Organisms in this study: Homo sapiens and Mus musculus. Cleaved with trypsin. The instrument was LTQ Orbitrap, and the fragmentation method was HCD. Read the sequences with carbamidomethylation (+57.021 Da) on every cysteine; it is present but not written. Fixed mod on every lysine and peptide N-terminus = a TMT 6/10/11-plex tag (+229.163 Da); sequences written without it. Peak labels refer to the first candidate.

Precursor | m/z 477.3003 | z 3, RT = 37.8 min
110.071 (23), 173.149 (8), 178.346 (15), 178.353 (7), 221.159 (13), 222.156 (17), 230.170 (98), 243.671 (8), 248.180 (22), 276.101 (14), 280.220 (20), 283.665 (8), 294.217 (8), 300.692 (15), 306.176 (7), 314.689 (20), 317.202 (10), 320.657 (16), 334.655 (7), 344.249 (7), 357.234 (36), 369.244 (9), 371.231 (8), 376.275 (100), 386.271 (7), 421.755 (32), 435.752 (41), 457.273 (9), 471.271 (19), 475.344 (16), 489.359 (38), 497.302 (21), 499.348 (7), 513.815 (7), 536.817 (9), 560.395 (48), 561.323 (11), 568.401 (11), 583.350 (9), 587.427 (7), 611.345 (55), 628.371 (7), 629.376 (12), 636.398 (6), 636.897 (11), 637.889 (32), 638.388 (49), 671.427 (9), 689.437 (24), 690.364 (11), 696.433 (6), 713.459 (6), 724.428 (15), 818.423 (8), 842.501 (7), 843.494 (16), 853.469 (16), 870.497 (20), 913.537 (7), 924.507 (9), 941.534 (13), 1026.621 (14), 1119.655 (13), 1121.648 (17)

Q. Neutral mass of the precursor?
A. Take the m/z, subtract 1.00728, multiply what remains by 3, and you get 1428.879 Da.

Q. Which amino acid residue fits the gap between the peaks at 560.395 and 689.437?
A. A residue mass of 129.043, that of glutamate (E), matches the observed gap of 129.042.

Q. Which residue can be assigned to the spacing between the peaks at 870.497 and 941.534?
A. Difference 71.037, in line with alanine (A) (residue mass 71.037).

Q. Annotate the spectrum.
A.
intact tag 230.170
b3-NH3^2 306.176
b3^2 314.689
b4^2 371.231
y1 376.275
b1 386.271
b5^2 435.752
b6^2 471.271
y2 489.359
b2-NH3 497.302
y7-H2O^2 513.815
y3 560.395
b3-NH3 611.345
b3 628.371
y4-H2O 671.427
y4 689.437
b4-NH3 724.428
a5 842.501
b5-NH3 853.469
b5 870.497
a6 913.537
b6-NH3 924.507
b6 941.534
y7-H2O 1026.621

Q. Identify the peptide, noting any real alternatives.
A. RQNLEALK
Estimated confidence: 99%

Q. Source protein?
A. Kelch domain-containing protein 7A (KLHDC7A, Q5VTJ3, Homo sapiens), residues 444 to 451.